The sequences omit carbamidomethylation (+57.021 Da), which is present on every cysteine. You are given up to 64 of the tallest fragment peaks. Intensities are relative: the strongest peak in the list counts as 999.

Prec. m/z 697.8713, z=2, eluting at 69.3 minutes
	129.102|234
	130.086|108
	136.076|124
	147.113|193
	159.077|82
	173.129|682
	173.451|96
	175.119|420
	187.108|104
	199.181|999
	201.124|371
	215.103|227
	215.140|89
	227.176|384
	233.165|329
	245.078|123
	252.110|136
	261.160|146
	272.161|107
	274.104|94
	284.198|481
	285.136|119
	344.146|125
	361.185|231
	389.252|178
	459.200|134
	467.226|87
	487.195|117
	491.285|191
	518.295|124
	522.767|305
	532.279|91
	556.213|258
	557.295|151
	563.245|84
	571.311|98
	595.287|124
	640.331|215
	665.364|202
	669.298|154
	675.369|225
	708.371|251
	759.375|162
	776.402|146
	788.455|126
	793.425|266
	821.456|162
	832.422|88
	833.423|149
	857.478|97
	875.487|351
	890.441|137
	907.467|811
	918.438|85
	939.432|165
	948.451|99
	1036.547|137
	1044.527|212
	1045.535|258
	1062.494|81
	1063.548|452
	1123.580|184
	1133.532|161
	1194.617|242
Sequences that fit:
* SIASSQIIQYER [secure]
Mods: none; Molecular formula: C60H99N17O21; Monoisotopic mass: 1393.7201 Da; Backbone bonds with an ion: 8 of 11; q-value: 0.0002; Species: Fusobacterium nucleatum; Observed mass: 1393.728 Da; Residues the ladder does not order: S1-I2, S5-Q6, Y10-E11
Annotated peaks:
136.08: immonium Y
173.13: a2
175.12: y1
201.12: b2
272.16: b3
467.23: y3
595.29: y4
708.37: y5
821.46: y6
1036.55: y8
1123.58: y9
1194.62: y10

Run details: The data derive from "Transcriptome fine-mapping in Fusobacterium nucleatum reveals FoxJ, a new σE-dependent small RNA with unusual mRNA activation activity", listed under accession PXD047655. The sample originates from Fusobacterium nucleatum subsp. nucleatum ATCC 23726. Sample conditions: strain: ATCC 23726; material: cells; genome: NZ_CP028109.1. Proteins were subjected to digestion with trypsin. Precursors were fragmented using HCD; instrument: Orbitrap Fusion.